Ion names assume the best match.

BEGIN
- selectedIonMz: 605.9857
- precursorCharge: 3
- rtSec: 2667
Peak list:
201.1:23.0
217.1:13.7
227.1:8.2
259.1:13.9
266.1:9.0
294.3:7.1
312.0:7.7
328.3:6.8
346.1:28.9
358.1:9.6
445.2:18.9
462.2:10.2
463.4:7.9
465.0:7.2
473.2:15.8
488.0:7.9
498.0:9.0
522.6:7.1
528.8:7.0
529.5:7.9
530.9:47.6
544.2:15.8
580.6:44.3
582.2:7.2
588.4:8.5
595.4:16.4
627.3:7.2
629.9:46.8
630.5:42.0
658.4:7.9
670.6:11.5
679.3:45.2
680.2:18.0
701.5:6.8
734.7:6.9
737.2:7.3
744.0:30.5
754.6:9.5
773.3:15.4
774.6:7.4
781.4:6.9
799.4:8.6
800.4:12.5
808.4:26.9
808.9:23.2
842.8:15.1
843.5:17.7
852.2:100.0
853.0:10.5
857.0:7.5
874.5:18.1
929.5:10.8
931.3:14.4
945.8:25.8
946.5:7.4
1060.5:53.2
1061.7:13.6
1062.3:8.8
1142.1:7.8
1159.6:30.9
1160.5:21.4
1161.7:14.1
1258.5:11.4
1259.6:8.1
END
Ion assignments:
y4 473.2
y6 658.4
y7 773.3
y8 874.5
y10 1060.5
y10²⁺ 530.9
y11 1159.6
y11²⁺ 580.6
y12²⁺ 629.9
y13²⁺ 679.3
y14²⁺ 744.0
y15²⁺ 808.4
y16²⁺ 852.2
b2 201.1
y15-H2O²⁺ 799.4
b3-H2O 312.0
y11 M+1 1160.5
Putative peptide: ISEEVVVDATDKGNIAR [very high, 99%]
Modifications: none; Molecular formula: C76H130N22O29; Calculated mass: 1814.9374 Da; Error: -1.2 ppm; Explained intensity: 49%; Measured neutral mass: 1814.935 Da; Order not shown by the fragments: D8-A9, K12-G13, N14-R17

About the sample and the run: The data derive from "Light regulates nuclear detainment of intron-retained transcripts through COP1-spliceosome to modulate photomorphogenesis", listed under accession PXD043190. Taxonomy: Arabidopsis thaliana. Sample details: genotype: DCS6 overexpression (YFP tag); treatment: immunoprecipitation bait DCS6 (YFP tag). Digest: trypsin. Acquisition details: instrument Orbitrap Fusion, fragmentation HCD. Fragment masses are of low resolution, good to about 0.5 m/z.